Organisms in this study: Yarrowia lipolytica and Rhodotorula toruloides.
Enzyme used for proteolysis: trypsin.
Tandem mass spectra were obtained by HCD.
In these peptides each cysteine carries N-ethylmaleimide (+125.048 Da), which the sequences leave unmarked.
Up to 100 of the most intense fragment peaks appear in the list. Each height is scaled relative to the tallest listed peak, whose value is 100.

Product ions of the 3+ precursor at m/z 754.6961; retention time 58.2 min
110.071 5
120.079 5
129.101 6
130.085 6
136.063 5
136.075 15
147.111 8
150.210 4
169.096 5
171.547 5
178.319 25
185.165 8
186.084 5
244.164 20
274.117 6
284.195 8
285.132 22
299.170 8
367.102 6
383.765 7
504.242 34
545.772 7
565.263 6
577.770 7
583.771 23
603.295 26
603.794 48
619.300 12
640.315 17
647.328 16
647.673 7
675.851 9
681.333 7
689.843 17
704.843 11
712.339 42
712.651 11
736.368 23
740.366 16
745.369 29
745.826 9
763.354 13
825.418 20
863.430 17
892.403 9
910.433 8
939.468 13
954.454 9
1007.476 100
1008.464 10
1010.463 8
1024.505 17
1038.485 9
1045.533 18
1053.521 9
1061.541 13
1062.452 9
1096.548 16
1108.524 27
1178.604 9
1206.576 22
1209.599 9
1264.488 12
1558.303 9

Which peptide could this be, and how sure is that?
* FHVDNVINNTTPFDQTNGTK	almost certain

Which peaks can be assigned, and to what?
* 1007.476 = y9
* 712.339 = b6
* 504.242 = y9++
* 1108.524 = y10
* 285.132 = b2
* 825.418 = b7
* 763.354 = y7
* 939.468 = b8
* 619.300 = b11-H2O++
* 892.403 = y8-H2O
* 1053.521 = b9
* 910.433 = y8
* 147.111 = y1
* 130.085 = y1-NH3
* 129.101 = y1-H2O
* 110.071 = immonium H
* 120.079 = immonium F

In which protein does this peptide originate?
FGENESH: predicted gene_16.2 protein (FGENESH: predicted gene_16.2, A0A0K3CRI9, Rhodotorula toruloides), residues 1786 to 1805 (not unique: other genes encoding it, 1).

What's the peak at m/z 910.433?
The peak at m/z 910.433 is assigned to y8, which represents the last 8 residues (FDQTNGTK), charge 1+.